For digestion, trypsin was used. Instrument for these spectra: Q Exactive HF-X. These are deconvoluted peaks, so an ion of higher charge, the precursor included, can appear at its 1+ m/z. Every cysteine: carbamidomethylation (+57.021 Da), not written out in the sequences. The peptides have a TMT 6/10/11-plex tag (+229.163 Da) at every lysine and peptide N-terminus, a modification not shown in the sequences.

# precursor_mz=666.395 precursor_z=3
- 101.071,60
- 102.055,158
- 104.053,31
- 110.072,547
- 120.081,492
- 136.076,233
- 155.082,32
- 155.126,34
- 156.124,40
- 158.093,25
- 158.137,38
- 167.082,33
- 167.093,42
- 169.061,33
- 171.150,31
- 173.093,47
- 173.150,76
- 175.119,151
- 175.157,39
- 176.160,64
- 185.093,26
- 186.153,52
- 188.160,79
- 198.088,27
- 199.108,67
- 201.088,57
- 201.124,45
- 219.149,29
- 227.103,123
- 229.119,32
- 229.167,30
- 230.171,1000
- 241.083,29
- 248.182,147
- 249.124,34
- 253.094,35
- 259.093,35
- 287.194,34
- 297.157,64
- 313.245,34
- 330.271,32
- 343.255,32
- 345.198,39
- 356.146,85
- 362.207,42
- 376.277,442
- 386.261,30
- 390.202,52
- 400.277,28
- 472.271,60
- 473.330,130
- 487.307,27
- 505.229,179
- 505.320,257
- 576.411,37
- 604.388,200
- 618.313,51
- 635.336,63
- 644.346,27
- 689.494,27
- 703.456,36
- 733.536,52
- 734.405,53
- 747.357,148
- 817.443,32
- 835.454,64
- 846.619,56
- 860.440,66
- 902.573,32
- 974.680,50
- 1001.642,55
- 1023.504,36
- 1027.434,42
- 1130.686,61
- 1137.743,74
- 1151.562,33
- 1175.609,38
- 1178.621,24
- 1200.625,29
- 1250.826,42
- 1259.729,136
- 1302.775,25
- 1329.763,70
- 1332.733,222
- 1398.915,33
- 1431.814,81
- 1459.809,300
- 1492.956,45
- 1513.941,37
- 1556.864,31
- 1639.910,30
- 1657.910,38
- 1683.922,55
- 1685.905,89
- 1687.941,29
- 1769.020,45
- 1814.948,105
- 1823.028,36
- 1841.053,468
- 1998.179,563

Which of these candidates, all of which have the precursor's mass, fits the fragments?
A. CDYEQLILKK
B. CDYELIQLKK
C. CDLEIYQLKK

C
b and y ions matched: 7 for A, 9 for B and 14 for C.

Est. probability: 0.99
Annotation: {"whole tag": 230.171, "y1": 376.277, "imm Y": 136.076, "b2": 505.229, "imm E": 102.055, "b4": 747.357, "y5": 1137.743, "b5": 860.440, "imm Q": 101.071, "y3": 846.619, "y2": 733.536, "b1": 390.202, "b3": 618.313, "y4": 974.680, "y8": 1492.956, "y6": 1250.826, "a1": 362.207, "b6": 1023.504, "b7": 1151.562}